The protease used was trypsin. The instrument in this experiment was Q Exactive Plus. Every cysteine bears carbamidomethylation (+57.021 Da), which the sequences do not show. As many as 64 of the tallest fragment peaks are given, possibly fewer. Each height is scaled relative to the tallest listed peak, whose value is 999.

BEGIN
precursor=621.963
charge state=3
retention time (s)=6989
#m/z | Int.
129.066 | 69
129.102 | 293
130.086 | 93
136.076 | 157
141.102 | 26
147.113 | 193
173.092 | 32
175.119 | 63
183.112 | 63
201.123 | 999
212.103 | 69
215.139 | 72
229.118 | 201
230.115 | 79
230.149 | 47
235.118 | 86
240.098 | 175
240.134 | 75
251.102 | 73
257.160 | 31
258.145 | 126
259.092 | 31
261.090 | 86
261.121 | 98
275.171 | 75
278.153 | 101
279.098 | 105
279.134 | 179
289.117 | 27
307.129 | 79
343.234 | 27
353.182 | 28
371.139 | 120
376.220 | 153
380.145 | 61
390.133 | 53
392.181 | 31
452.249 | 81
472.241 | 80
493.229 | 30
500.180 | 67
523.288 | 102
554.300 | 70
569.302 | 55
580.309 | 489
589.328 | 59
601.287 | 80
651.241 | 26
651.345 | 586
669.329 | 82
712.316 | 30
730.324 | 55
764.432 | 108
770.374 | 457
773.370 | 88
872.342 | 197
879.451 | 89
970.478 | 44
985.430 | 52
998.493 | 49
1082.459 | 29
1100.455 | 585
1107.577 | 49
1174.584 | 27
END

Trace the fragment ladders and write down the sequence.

The precursor, m/z 621.963 with charge state 3+, has neutral mass 1862.867 Da.

Take water plus a proton (19.018) as the start and read the y series from the C-terminus:
y1 147.113: +128.095 = K
y2 275.171: +128.058 = Q
y3 376.220: +101.049 = T
y4 523.288: +147.068 = F
y5 580.309: +57.021 = G
y6 651.345: +71.036 = A
y7 764.432: +113.087 = L/I
y8 879.451: +115.019 = D
y10 1107.577: +228.126 = a gap consistent with D + L/I, or E + V
Taking the last y ion from MH+ leaves 756.30 = a stretch that the mass alone does not identify

b series, reading in from the N-terminus, initial value a proton (1.007):
b? 240.098: +239.091 = a stretch that the mass alone does not identify
b? 371.139: +131.041 = M
b? 500.180: +129.041 = E
b? 872.342: +372.162 = a mass that would fit W + W
b? 985.430: +113.088 = L/I
b? 1100.455: +115.025 = D

Joining the ladders at b 500.180 and y 1107.577: 257.12 = a gap consistent with A + W, or E + K
Joining the ladders at b 872.342 and y 1107.577: 115.04 = D

Putting the steps together: [gap 239.091]ME[gap 257.12]DLDLAGFTQK. This is not a full sequence. I and L are not distinguished.

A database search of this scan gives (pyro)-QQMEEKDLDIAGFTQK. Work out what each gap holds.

- (pyro)-QQ: calculated 239.091, observed 239.091
- EK: calculated 257.138, observed 257.12
Total: 1862.872 Da calculated, 1862.867 Da from the precursor.

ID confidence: secure
Fragment annotation:
| m/z | ion |
|---|---|
| 129.066 | internal-AG |
| 129.102 | y1-H2O |
| 130.086 | y1-NH3 |
| 147.113 | y1 |
| 201.123 | internal-DL-CO |
| 212.103 | a2 |
| 229.118 | internal-DL |
| 230.115 | internal-TQ |
| 240.098 | b2 |
| 257.160 | y2-H2O |
| 258.145 | y2-NH3 |
| 259.092 | internal-EE |
| 261.090 | internal-ME |
| 275.171 | y2 |
| 371.139 | b3 |
| 376.220 | y3 |
| 390.133 | internal-MEE |
| 472.241 | internal-KDLD |
| 500.180 | b4 |
| 523.288 | y4 |
| 580.309 | y5 |
| 651.345 | y6 |
| 764.432 | y7 |
| 872.342 | b7 |
| 879.451 | y8 |
| 985.430 | b8 |
| 1100.455 | b9 |
| 1107.577 | y10 |